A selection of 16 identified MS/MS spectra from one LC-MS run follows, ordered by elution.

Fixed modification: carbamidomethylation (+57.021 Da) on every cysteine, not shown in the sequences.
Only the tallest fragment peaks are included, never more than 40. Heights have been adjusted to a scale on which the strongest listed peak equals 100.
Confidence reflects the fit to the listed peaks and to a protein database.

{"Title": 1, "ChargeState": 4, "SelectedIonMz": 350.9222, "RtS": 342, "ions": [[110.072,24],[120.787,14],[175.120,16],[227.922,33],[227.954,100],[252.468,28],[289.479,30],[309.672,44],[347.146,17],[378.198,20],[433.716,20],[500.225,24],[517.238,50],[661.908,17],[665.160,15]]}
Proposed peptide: RGTSDEHEASRR - 0.90
Mods: none | Calculated monoisotopic mass: 1399.6553 Da | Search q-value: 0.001 | Neutral mass: 1399.660 Da | Order taken from the database: R1-S4, E8-R11
Assignments: 517.238 (b5); 309.672 (y5(2+)); 252.468 (y6(3+)); 500.225 (y8(2+)); 110.072 (immonium H); 433.716 (y7-18(2+)); 378.198 (y6(2+)); 175.120 (y1)

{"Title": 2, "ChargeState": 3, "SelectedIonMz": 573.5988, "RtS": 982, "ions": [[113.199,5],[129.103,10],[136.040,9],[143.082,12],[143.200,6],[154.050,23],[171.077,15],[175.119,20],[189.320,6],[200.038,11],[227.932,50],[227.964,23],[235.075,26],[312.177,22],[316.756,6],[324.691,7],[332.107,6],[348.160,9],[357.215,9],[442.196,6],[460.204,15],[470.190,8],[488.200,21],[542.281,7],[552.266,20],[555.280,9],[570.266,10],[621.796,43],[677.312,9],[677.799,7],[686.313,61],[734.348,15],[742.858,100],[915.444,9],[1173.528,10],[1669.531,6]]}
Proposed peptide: SM(ox)LESSNRLDEEHR - 0.90
Mods: oxidation on M2 | Calculated monoisotopic mass: 1717.7690 Da | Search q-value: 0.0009 | Neutral mass: 1717.775 Da | Order taken from the database: S1-M2, S5-D10
Assignments: 742.858 (y12(2+)); 686.313 (y11(2+)); 621.796 (y10(2+)); 235.075 (b2); 312.177 (y2); 175.119 (y1); 552.266 (p-64(3+)); 171.077 (b2-64); 734.348 (y12-17(2+)); 570.266 (y4); 677.312 (y11-18(2+)); 348.160 (b3); 677.799 (y11-17(2+))

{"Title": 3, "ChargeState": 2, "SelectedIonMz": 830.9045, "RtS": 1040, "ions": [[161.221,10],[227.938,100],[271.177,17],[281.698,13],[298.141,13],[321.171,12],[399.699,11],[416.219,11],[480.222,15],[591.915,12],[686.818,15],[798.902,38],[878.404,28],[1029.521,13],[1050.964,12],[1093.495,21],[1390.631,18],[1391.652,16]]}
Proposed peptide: KAAPEAGGTPSVDAM(ox)SR - 0.90
Mods: oxidation on M15 | Calculated monoisotopic mass: 1659.7886 Da | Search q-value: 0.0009 | Protein: Coronin (Coro1a, G5BRC3) | Neutral mass: 1659.794 Da | Order taken from the database: K1-A3, P4-A6, G7-T9, P10-D13, A14-R17
Assignments: 798.902 (p-64(2+)); 878.404 (y8); 1093.495 (y11); 1390.631 (y14); 271.177 (b3); 686.818 (y14-18(2+)); 480.222 (y4); 298.141 (APE internal)

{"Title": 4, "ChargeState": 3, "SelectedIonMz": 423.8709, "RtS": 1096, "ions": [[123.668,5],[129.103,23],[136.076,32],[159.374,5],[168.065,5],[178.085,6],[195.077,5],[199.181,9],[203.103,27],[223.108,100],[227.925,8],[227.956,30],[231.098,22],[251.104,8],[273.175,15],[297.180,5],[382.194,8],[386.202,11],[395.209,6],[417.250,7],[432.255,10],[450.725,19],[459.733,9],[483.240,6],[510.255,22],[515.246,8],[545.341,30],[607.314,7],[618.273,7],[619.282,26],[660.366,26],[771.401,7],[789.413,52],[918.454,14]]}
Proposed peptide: SYTEEDLREK - 0.99
Mods: none | Calculated monoisotopic mass: 1268.5885 Da | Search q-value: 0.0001 | Neutral mass: 1268.591 Da | Order taken from the database: S1-Y2, R8-K10
Assignments: 223.108 (a2); 789.413 (y6); 136.076 (immonium Y); 545.341 (y4); 203.103 (TE-28 internal); 660.366 (y5); 129.103 (y1-18); 231.098 (TE internal); 510.255 (y8(2+)); 450.725 (y7-18(2+)); 273.175 (y4(2+)); 918.454 (y7); 386.202 (y6-18(2+)); 432.255 (y3); 459.733 (y7(2+)); 251.104 (b2); 771.401 (y6-18); 395.209 (y6(2+))

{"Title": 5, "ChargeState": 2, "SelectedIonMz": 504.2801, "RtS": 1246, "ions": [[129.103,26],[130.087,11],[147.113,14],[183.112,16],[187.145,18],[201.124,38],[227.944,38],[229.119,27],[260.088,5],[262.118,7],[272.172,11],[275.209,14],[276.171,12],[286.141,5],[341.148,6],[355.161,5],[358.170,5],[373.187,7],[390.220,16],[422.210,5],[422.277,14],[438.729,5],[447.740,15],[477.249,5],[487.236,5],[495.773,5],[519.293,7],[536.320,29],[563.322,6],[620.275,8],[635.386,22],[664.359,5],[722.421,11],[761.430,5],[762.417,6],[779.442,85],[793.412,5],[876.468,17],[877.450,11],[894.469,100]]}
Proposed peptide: LDGSVNFKK - 0.99
Mods: none | Calculated monoisotopic mass: 1006.5447 Da | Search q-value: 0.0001 | Neutral mass: 1006.546 Da | Order taken from the database: none
Assignments: 894.469 (y8); 779.442 (y7); 201.124 (a2); 536.320 (y4); 229.119 (b2); 129.103 (y1-18); 635.386 (y5); 876.468 (y8-18); 390.220 (y7(2+)); 447.740 (y8(2+)); 422.277 (y3); 147.113 (y1); 275.209 (y2); 276.171 (FK internal); 130.087 (y1-17); 722.421 (y6); 877.450 (y8-17); 262.118 (NF internal); 519.293 (y4-17); 762.417 (y7-17); 761.430 (y7-18); 286.141 (b3); 495.773 (p-17(2+)); 355.161 (b4-18); 260.088 (DGS internal); 438.729 (y8-18(2+)); 358.170 (GSVN internal)

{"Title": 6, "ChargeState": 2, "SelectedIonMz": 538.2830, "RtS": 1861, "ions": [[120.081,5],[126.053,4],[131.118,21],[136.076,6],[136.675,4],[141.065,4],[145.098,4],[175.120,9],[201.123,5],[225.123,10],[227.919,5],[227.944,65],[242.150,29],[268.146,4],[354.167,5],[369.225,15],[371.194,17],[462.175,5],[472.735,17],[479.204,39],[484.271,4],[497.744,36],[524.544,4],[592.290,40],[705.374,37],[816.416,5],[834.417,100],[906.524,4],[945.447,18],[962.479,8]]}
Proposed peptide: LQELLSCGR - 0.99
Mods: only the fixed ones | Calculated monoisotopic mass: 1074.5492 Da | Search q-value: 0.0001 | Neutral mass: 1074.551 Da | Order taken from the database: S6-G8
Assignments: 834.417 (y7); 592.290 (y5); 479.204 (y4); 705.374 (y6); 242.150 (b2); 945.447 (y8-17); 371.194 (b3); 472.735 (y8-18(2+)); 225.123 (b2-17); 175.120 (y1); 962.479 (y8); 201.123 (LS internal); 354.167 (b3-17); 462.175 (y4-17)

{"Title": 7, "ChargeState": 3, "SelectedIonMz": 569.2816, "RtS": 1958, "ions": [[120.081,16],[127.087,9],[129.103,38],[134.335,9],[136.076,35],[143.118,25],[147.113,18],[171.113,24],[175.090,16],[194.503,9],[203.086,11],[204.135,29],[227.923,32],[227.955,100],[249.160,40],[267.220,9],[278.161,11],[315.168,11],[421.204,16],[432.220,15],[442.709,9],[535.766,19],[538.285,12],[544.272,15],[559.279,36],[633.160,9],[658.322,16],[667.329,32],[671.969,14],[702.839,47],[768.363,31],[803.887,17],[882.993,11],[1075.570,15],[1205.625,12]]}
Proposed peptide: VAMAEEGGERVLMEGK - 0.90
Mods: none | Calculated monoisotopic mass: 1704.8175 Da | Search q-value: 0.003 | Neutral mass: 1704.823 Da | Order taken from the database: M3-A4, G7-E14
Assignments: 129.103 (y1-18); 667.329 (y12(2+)); 768.363 (y14(2+)); 204.135 (y2); 143.118 (a2); 171.113 (b2); 147.113 (y1); 803.887 (y15(2+)); 658.322 (y12-18(2+)); 1075.570 (y10); 538.285 (y10(2+)); 315.168 (y3-18)

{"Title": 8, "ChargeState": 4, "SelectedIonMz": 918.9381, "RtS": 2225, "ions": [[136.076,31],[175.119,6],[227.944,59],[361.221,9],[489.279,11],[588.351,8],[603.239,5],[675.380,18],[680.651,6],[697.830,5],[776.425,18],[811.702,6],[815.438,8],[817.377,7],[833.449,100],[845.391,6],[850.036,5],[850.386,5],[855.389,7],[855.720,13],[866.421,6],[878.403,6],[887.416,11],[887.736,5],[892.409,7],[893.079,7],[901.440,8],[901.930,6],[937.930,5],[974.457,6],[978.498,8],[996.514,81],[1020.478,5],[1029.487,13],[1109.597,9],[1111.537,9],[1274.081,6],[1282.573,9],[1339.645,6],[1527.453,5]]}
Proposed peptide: EQM(ox)EKDIQEHKFIEAGQYNDNLYGTSVQSVR - 0.90
Mods: oxidation on M3 | Calculated monoisotopic mass: 3671.7162 Da | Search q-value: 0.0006 | Neutral mass: 3671.723 Da | Order taken from the database: E1-Q17, Y18-D20, S29-V30
Assignments: 833.449 (y8); 996.514 (y9); 136.076 (immonium Y); 776.425 (y7); 675.380 (y6); 1029.487 (b17(2+)); 855.720 (b21(3+) M+1); 489.279 (y4); 1109.597 (y10); 361.221 (y3); 1282.573 (b21(2+)); 588.351 (y5); 815.438 (y8-18); 978.498 (y9-18); 893.079 (b22(3+)); 817.377 (b20(3+)); 855.389 (b21(3+)); 175.119 (y1); 1020.478 (b17-18(2+)); 697.830 (b11-18(2+))

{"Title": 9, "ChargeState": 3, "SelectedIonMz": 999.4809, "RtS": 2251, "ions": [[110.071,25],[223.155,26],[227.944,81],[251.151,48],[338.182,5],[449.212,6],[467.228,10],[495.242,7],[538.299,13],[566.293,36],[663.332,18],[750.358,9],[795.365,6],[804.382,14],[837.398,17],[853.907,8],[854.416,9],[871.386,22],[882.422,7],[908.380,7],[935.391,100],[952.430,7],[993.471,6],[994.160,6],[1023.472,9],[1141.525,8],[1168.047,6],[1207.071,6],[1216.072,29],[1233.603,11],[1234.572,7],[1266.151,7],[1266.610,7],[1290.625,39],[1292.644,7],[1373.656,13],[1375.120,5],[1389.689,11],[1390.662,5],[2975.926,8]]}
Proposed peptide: HLSEVPSCSVSSISHVGPIADSSPASSSSK - 0.90
Mods: only the fixed ones | Calculated monoisotopic mass: 2995.4193 Da | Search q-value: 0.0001 | Protein: PHD finger protein 24 isoform X1 (Phf24, A0AAX6SCK2) | Neutral mass: 2995.421 Da | Order taken from the database: H1-L2, P6-H15, P18-I19, S26-K30
Assignments: 935.391 (y10-17); 251.151 (b2); 1290.625 (y14); 566.293 (b5); 1216.072 (b24(2+)); 223.155 (a2); 110.071 (immonium H); 663.332 (y7); 837.398 (y9); 804.382 (b15(2+)); 1373.656 (y28(2+)); 538.299 (a5); 1233.603 (y13); 1389.689 (y15); 467.228 (b4); 750.358 (y8); 1023.472 (y11); 854.416 (b16(2+) M+1); 853.907 (b16(2+)); 495.242 (y5); 882.422 (b17(2+)); 952.430 (y10); 993.471 (p-18(3+)); 449.212 (b4-18); 795.365 (b15-18(2+)); 1207.071 (b24-18(2+)); 338.182 (b3)

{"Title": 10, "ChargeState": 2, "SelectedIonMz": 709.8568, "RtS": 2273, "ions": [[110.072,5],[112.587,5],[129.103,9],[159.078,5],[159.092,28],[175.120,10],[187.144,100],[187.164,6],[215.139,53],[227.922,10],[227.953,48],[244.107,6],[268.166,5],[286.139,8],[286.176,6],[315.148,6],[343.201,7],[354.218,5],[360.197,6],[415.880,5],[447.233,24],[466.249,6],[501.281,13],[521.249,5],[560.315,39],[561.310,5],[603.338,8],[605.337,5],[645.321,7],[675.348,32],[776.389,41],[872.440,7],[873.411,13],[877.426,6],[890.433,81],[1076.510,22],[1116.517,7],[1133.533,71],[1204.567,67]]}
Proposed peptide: TLAGWNTDISNAR - 0.99
Mods: none | Calculated monoisotopic mass: 1417.6950 Da | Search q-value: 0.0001 | Protein: Adenylosuccinate synthetase isozyme 2 (ADSS, A0A0P6J5Q7) | Neutral mass: 1417.699 Da | Order taken from the database: T1-L2, N11-A12
Assignments: 187.144 (a2); 890.433 (y8); 1133.533 (y10); 1204.567 (y11); 215.139 (b2); 776.389 (y7); 560.315 (y5); 675.348 (y6); 159.092 (immonium W); 447.233 (y4); 1076.510 (y9); 873.411 (y8-17); 175.120 (y1); 1116.517 (y10-17); 343.201 (b4); 286.176 (b3); 315.148 (AGW internal); 360.197 (y3); 244.107 (GW internal); 268.166 (b3-18)

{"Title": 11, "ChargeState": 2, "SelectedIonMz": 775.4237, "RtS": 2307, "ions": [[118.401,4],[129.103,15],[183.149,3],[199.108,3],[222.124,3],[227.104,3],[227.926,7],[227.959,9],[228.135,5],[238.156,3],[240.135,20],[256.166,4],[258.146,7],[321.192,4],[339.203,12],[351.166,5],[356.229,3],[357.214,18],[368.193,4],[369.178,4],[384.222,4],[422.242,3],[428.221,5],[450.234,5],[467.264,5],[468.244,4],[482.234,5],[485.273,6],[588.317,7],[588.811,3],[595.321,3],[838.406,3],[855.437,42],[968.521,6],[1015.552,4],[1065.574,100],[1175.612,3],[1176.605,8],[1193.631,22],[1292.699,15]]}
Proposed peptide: EKVQPIPYIYGSR - 0.99
Mods: none | Calculated monoisotopic mass: 1548.8300 Da | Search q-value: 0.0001 | Neutral mass: 1548.833 Da | Order taken from the database: E1-K2, P7-Y8, Y10-R13
Assignments: 1065.574 (y9); 855.437 (y7); 1193.631 (y10); 240.135 (b2-18); 357.214 (b3); 1292.699 (y11); 339.203 (b3-18); 1176.605 (y10-17); 588.317 (y10-18(2+)); 258.146 (b2); 485.273 (b4); 968.521 (y8); 467.264 (b4-18); 428.221 (y7(2+)); 482.234 (y4); 228.135 (VQ internal); 468.244 (b4-17); 595.321 (y5); 1175.612 (y10-18); 356.229 (KVQ internal); 838.406 (y7-17); 588.811 (y10-17(2+))

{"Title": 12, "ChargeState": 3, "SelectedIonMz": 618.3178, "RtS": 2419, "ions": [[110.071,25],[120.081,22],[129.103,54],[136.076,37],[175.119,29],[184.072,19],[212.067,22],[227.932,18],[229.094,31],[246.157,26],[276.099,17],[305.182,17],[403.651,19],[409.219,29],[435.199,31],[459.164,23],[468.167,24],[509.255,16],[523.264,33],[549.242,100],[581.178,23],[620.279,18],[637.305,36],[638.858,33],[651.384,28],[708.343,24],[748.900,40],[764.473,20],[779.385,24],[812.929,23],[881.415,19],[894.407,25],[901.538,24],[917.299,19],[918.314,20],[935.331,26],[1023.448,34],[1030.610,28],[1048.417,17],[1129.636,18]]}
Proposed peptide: NNGAGYFVEHLAFKGTK - 0.99
Mods: none | Calculated monoisotopic mass: 1851.9268 Da | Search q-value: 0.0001 | Protein: Cytochrome b-c1 complex subunit 1, mitochondrial (LOC101719627, G5AVL7) | Neutral mass: 1851.932 Da | Order taken from the database: G3-A4, G5-Y6, V8-E9, F13-K14, G15-K17
Assignments: 129.103 (y1-18); 748.900 (y13(2+)); 136.076 (immonium Y); 637.305 (b12(2+)); 638.858 (y11(2+)); 229.094 (b2); 651.384 (y6); 110.071 (immonium H); 901.538 (y8); 812.929 (y15(2+)); 212.067 (b2-17); 120.081 (immonium F); 764.473 (y7); 1129.636 (y10); 305.182 (y3)

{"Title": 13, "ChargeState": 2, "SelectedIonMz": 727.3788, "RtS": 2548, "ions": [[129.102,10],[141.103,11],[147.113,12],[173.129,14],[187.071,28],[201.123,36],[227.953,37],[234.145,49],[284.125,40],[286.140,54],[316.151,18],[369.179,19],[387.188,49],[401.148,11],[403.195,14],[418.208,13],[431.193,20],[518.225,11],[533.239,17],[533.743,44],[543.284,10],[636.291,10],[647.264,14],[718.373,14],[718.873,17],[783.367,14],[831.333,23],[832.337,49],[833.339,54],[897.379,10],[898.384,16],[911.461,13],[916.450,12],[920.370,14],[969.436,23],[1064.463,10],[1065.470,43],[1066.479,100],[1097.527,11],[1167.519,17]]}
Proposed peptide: LSRADLMEYLSR - 0.90
Mods: none | Calculated monoisotopic mass: 1452.7395 Da | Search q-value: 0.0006 | Protein: Cytochrome b-c1 complex subunit 1, mitochondrial (LOC101719627, G5AVL7) | Neutral mass: 1452.743 Da | Order taken from the database: L1-S2, A4-D5, L6-E8, Y9-R12
Assignments: 201.123 (b2); 718.873 (p-18(2+) M+1); 173.129 (a2); 718.373 (p-18(2+)); 911.461 (y7); 916.450 (b8); 1097.527 (y9); 543.284 (b5)

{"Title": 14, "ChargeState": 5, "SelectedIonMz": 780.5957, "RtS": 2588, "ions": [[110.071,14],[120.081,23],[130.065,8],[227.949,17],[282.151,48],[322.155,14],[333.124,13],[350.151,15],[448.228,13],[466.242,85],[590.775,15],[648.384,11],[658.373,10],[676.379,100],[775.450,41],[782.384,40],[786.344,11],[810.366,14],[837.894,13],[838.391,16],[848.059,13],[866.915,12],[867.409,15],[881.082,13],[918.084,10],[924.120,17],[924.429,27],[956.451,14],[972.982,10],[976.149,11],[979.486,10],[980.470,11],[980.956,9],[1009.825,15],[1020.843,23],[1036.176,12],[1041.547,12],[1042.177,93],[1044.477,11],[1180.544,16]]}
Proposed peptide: HGGTIPIVPTAEFQDRISGASEKDIVHSGLAYTM(ox)ER - 0.90
Mods: oxidation on M34 | Calculated monoisotopic mass: 3897.9320 Da | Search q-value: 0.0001 | Neutral mass: 3897.942 Da | Order taken from the database: H1-I5, A11-V26, H27-S28, G29-L30, A31-R36
Assignments: 676.379 (b7); 1042.177 (y28(3+)); 466.242 (b5); 282.151 (b6(2+)); 775.450 (b8); 120.081 (immonium F); 1180.544 (y10); 590.775 (y10(2+)); 1009.825 (y27(3+)); 110.071 (immonium H); 956.451 (y8); 448.228 (b5-18); 976.149 (y26(3+)); 648.384 (a7); 786.344 (y6); 979.486 (y9-64); 658.373 (b7-18)

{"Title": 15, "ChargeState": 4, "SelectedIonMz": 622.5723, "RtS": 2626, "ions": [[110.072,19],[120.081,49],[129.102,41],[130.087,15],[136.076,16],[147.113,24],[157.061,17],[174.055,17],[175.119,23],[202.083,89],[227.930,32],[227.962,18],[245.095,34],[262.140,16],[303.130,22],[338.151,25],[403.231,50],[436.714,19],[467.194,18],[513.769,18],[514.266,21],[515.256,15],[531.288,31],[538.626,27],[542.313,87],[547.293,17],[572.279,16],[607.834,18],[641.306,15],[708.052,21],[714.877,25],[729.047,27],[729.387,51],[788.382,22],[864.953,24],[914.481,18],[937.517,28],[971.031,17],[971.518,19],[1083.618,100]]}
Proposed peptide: SNTPM(ox)LVDGKDVMPEINRVLDK - 0.99
Mods: oxidation on M5 | Calculated monoisotopic mass: 2486.2509 Da | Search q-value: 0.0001 | Neutral mass: 2486.260 Da | Order taken from the database: S1-N2, P4-M5, G9-K10, D11-V12, P14-L20
Assignments: 1083.618 (y9); 202.083 (b2); 542.313 (y9(2+)); 729.387 (y19(3+) M+1); 129.102 (y1-18); 245.095 (PM(ox) internal); 538.626 (y14(3+)); 729.047 (y19(3+)); 714.877 (y12(2+)); 864.953 (y15(2+)); 147.113 (y1); 303.130 (b3); 607.834 (y10(2+)); 914.481 (y16(2+)); 971.031 (y17(2+)); 572.279 (PM(ox)LVD internal); 262.140 (y2); 130.087 (y1-17)

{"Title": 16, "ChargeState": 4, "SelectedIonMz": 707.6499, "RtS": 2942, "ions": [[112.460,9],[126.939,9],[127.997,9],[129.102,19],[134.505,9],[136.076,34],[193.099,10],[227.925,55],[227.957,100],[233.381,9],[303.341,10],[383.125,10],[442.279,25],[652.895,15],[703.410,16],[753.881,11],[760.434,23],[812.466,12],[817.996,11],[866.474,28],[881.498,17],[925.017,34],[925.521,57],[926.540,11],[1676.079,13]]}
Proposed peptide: KILYANYLSELSEHLKLEQLGIPR - 0.90
Mods: none | Calculated monoisotopic mass: 2826.5644 Da | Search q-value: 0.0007 | Neutral mass: 2826.570 Da | Order taken from the database: K1-N6, E10-L11, S12-L17, E18-L20, G21-R24
Assignments: 925.521 (y16(2+) M+1); 925.017 (y16(2+)); 136.076 (immonium Y); 866.474 (b7); 442.279 (y4); 760.434 (y13(2+)); 881.498 (y15(2+)); 703.410 (b6); 812.466 (y7)

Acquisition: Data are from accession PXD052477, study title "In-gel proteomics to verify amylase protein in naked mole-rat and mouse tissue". The study's record names Mus musculus and Heterocephalus glaber. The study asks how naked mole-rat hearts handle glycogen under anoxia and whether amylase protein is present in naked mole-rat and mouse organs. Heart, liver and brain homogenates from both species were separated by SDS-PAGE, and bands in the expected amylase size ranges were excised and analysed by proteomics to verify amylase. Sample details: extract: in-gel tryptic digest. Cleaved with trypsin. Fragment spectra were generated by HCD and measured on Orbitrap Exploris 480.